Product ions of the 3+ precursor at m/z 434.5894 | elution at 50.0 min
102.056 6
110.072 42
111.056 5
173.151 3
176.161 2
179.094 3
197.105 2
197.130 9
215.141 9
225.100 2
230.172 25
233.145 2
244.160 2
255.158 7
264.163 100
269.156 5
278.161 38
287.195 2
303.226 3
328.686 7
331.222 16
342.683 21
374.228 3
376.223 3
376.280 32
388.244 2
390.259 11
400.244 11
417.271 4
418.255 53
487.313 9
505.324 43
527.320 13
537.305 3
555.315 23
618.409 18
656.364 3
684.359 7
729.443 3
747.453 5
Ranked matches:
- (tmt)-TSHEIQ(deam)K(tmt), 99%
Molecular formula: C51[13C]8H98N12[15N]2O18; Share of listed intensity explained: 71%; From protein: Pyruvate:ferredoxin oxidoreductase (Dhaf_0054, B8FY18); Location: 175-181
Annotation: 376.280 y_1, 505.324 y_2, 618.409 y_3, 747.453 y_4, 374.228 y_4(2+), 331.222 b_1, 418.255 b_2, 555.315 b_3, 278.161 b_3(2+), 684.359 b_4, 342.683 b_4(2+), 487.313 y_2-18, 729.443 y_4-18, 400.244 b_2-18, 537.305 b_3-18, 269.156 b_3-18(2+), 303.226 a_1, 390.259 a_2, 527.320 a_3, 656.364 a_4, 197.105 internal SH-28, 225.100 internal SH, 102.056 imm(E), 110.072 imm(H), 230.172 whole tag

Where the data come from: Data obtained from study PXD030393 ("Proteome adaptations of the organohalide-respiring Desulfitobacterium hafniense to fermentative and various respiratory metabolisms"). The sample was sourced from Desulfitobacterium hafniense DCB-2. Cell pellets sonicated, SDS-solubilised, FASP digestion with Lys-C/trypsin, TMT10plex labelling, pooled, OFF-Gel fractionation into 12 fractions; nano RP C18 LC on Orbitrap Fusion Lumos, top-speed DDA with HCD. Conditions of this sample: strain: DCB-2; material: cells; extract: OFF-Gel peptide fraction; fraction: 05. Digestion protease: trypsin. The instrument was Orbitrap Fusion Lumos, and the fragmentation method was HCD.